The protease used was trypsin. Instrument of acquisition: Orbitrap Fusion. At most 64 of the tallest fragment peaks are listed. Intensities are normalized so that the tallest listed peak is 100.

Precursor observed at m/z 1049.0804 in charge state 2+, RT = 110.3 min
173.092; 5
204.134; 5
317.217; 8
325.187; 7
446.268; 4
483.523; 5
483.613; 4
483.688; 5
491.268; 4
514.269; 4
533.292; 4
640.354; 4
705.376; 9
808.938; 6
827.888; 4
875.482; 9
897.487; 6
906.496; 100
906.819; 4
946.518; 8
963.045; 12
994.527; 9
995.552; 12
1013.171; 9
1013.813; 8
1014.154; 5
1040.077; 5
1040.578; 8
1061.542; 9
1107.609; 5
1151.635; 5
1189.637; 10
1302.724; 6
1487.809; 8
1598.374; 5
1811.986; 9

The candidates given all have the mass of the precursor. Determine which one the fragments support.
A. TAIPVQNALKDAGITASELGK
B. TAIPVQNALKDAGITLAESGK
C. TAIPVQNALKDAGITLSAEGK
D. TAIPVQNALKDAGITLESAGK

Option A: TAIPVQNALKDAGITASELGK. Matched b and y ions per candidate: 16 for A, 14 for B, 14 for C and 14 for D.

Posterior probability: 99%
Peak annotations: 173.09 = b2+, 204.13 = y2+, 317.22 = y3+, 325.19 = internal-PVQ, 533.29 = y5+, 640.35 = b13++, 705.38 = y7+, 875.48 = y9+, 897.49 = y18-H2O++, 906.50 = y18++, 946.52 = y10+, 963.05 = y19++, 1040.08 = precursor-H2O++, 1040.58 = precursor-H2O++ isotope, 1061.54 = y11+, 1151.64 = b11+, 1189.64 = y12+, 1302.72 = y13+, 1487.81 = y15+, 1811.99 = y18+